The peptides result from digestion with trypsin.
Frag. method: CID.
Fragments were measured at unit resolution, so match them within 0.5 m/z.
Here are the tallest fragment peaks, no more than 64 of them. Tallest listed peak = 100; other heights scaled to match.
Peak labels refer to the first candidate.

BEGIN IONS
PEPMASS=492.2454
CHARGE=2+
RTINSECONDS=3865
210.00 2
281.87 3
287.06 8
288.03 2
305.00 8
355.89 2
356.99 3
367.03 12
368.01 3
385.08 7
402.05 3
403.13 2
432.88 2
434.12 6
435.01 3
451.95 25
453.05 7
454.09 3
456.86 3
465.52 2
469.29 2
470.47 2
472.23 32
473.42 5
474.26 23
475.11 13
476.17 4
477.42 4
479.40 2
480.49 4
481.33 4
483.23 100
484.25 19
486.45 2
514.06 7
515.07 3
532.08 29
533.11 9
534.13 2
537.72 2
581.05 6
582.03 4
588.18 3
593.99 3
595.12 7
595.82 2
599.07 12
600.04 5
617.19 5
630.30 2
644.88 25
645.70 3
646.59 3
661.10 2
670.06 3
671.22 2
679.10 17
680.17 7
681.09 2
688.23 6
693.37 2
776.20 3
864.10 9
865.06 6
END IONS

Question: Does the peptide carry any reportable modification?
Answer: Nope.

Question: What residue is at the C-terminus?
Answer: Threonine, T.

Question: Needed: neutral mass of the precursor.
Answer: 982.476 Da, obtained as 2 × (m/z − 1.00728).

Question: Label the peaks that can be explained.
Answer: y3 = 305.00, b4-H2O = 367.03, b4-H2O M+1 = 368.01, b4 = 385.08, y4-H2O = 434.12, y4 = 451.95, y4 M+1 = 453.05, parent-H2O²⁺ = 483.23, b5-H2O = 514.06, b5-H2O M+1 = 515.07, b5 = 532.08, b5 M+1 = 533.11, y5-H2O = 581.05, y5 = 599.07, y5 M+1 = 600.04, b6-H2O = 661.10, y6 = 670.06, b6 = 679.10, b6 M+1 = 680.17, b8 = 864.10, b8 M+1 = 865.06

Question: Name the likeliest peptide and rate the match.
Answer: EIAAFFGQT (0.99)

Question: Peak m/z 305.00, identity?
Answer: At m/z 305.00: y3, corresponding to the last 3 residues (GQT), charge 1+.

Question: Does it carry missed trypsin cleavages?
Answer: No.

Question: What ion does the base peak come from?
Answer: Assignment for m/z 483.23: parent-H2O²⁺, i.e. the whole peptide after loss of water.

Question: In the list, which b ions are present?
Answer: b4, b5, b6 and b8.